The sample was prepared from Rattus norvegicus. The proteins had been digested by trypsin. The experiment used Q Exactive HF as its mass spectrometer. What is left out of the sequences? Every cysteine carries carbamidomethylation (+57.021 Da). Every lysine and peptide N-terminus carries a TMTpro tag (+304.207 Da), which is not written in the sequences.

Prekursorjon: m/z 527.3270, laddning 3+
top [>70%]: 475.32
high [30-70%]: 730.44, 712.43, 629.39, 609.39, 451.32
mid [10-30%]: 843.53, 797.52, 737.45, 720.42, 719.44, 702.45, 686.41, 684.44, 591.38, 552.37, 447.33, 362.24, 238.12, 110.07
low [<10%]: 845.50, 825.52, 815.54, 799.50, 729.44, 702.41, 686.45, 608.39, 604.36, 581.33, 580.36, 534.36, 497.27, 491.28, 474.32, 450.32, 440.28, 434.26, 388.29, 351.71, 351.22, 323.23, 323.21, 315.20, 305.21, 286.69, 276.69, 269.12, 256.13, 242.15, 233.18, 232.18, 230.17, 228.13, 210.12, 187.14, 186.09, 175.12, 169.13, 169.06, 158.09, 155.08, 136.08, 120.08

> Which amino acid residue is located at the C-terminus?
It is lysine (K).

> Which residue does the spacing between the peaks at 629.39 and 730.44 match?
The observed gap, 101.05, agrees with the residue mass of threonine (T), 101.05.

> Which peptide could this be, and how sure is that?
GLPGTLQGTK
Probability correct: 99%

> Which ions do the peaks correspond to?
{"b2": 475.32, "b5": 730.44, "y3": 609.39, "b5-H2O": 712.43, "y1": 451.32, "b4": 629.39, "y4-NH3": 720.42, "b1": 362.24, "y3-H2O": 591.38, "y2": 552.37, "a2": 447.33, "y4-H2O": 719.44, "y4": 737.45, "int(PGT-H2O)": 238.12, "b6": 843.53, "a5": 702.45, "tag ion": 305.21, "int(LQ)": 242.15, "int(PGT)": 256.13, "b6-H2O": 825.52, "a6": 815.54, "int(PG)": 155.08, "y2-H2O": 534.36, "int(QG)": 186.09, "int(PGTLQ)": 497.27, "y2^2": 276.69, "int(QG-CO)": 158.09}

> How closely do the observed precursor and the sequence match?
Computed m/z 527.3270, giving +0.1 ppm error.

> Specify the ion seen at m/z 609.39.
You are looking at y3 at m/z 609.39, which corresponds to the last 3 residues (GTK), charge 1+.